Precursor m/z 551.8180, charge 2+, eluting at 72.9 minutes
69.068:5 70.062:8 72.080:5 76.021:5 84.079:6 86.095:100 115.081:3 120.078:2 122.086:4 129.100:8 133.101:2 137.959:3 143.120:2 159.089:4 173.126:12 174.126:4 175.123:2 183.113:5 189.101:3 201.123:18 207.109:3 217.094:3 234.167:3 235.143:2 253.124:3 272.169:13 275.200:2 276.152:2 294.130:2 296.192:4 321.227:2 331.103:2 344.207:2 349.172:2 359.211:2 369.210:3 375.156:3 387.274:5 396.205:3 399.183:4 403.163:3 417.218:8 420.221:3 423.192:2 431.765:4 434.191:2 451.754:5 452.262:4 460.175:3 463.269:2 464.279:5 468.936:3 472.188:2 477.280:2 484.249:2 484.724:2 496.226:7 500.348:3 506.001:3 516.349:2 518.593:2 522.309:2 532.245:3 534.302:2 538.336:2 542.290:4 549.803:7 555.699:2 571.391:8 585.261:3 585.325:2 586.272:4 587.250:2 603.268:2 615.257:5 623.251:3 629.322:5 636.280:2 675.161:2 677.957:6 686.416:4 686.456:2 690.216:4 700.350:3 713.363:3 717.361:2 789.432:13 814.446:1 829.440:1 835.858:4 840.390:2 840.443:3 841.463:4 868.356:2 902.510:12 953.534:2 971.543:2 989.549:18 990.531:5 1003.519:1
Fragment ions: 72.080 V immonium; 86.095 L/I immonium; 173.126 a2; 183.113 b2-H2O; 201.123 b2; 296.192 b3-H2O; 387.274 y3; 403.163 LCDA internal; 417.218 b4; 451.754 y8(2+); 500.348 y4; 532.245 b5; 571.391 y5; 585.261 b6-H2O; 686.416 y6; 789.432 y7; 829.440 b8; 902.510 y8; 971.543 y9-H2O; 989.549 y9
Rank 1: ISLCDALIVR
Confidence: firm, 99%
PTMs: none; Calculated mass: 1101.6216 Da; Precursor error: -0.2 ppm; Cleavages seen: 8 of 9; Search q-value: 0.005; Observed mass: 1101.621 Da; Stretches of unproven order: V9-R10

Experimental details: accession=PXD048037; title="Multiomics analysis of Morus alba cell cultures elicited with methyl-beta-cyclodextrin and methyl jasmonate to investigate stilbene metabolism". In terms of species, the sample is from Morus alba. Sample details: material: suspension culture cells; extract: total protein, phenol extraction, tryptic digest. The peptides come from proteins digested with trypsin. The peptide ions were fragmented by CID; the mass spectrometer was 6550 iFunnel Q-TOF LC/MS.